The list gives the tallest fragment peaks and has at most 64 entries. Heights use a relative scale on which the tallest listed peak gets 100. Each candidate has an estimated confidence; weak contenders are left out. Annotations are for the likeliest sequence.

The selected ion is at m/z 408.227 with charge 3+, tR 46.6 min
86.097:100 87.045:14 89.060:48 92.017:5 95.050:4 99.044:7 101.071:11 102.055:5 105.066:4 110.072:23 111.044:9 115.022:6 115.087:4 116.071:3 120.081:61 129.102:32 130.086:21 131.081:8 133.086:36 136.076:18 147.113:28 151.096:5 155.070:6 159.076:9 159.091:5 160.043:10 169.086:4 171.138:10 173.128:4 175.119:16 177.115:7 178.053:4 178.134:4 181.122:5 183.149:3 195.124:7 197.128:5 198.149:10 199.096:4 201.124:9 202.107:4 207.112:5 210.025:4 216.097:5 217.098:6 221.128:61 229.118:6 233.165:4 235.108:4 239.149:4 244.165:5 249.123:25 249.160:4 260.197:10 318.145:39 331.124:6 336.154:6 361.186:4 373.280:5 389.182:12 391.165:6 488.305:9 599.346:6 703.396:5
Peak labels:
86.10	imm(L/I)
101.07	imm(Q)
120.08	imm(F)
129.10	y1-H2O
130.09	y1-NH3
131.08	internal-SA-CO
147.11	y1
159.08	internal-SA
173.13	internal-LS-CO
201.12	internal-LS
207.11	internal-FS-CO
216.10	internal-SQ
217.10	internal-FS-H2O
221.13	a2
229.12	internal-DL
235.11	internal-FS
249.12	b2
260.20	y2
318.15	b3-H2O
331.12	internal-SQD
336.15	b3
373.28	y3
389.18	b4-H2O
488.31	y4
703.40	y6
Plausible peptides:
1. TFSALSQDLLK (prob. 0.99)
PTMs: none | Chemical formula: C55H91N13O18 | Explained intensity: 60% | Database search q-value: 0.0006 | Observed mass: 1221.659 Da

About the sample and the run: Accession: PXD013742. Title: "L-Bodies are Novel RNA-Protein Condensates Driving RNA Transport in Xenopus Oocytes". The sample derives from Xenopus laevis. The study isolates L-bodies, RNA-protein condensates involved in RNA localization in Xenopus oocytes, and characterizes their proteome. Cross-linked stage II oocyte lysate was separated by size-exclusion chromatography, and void-volume fraction pools were immunoprecipitated with antibodies against an hnRNP protein or Staufen, or with control IgG, for LC-MS/MS. Recorded for this sample: material: oocyte lysate, cross-linked, size-exclusion void-volume fractions; time: stage II oocyte. Cleaved with trypsin. These spectra were measured on Q Exactive.